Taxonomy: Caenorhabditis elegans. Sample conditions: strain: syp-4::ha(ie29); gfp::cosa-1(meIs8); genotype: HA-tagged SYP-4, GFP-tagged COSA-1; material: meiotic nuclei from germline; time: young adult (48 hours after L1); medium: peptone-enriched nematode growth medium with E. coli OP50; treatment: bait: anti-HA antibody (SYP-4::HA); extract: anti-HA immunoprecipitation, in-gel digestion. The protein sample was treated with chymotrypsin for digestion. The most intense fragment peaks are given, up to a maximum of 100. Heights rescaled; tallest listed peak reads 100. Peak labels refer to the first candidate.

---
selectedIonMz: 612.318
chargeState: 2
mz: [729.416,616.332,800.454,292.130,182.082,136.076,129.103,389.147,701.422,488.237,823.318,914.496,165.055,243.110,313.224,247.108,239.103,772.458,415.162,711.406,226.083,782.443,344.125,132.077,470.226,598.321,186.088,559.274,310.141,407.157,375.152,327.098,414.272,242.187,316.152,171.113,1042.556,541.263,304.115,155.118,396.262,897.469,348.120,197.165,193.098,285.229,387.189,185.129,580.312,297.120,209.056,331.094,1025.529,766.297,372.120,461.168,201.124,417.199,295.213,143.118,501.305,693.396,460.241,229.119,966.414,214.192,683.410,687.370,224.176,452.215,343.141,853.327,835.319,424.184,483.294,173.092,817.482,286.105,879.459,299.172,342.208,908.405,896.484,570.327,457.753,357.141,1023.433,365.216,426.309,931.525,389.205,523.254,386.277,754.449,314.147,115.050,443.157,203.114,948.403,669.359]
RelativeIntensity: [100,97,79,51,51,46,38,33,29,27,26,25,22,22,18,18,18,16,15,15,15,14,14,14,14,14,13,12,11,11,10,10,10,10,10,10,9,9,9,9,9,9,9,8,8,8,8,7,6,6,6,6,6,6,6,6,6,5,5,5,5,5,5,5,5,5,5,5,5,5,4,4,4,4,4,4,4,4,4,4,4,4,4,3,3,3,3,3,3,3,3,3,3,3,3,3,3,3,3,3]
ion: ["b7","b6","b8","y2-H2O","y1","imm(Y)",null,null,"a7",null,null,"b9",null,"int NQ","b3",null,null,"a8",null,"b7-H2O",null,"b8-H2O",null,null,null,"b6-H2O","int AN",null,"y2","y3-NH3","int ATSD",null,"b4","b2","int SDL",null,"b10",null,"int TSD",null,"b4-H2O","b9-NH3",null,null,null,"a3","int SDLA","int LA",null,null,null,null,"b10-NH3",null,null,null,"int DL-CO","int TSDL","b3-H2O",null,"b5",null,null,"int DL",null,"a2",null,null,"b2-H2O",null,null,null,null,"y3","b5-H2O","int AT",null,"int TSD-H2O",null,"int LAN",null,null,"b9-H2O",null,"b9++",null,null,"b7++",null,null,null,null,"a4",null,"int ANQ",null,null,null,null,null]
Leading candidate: KLATSDLANQY
Confidence: near certain, 99%
Modified residues: none | Formula: C53H86N14O19 | Matched intensity: 62% | Bond coverage: 9 of 10 | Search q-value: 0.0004 | Protein's organism: Caenorhabditis elegans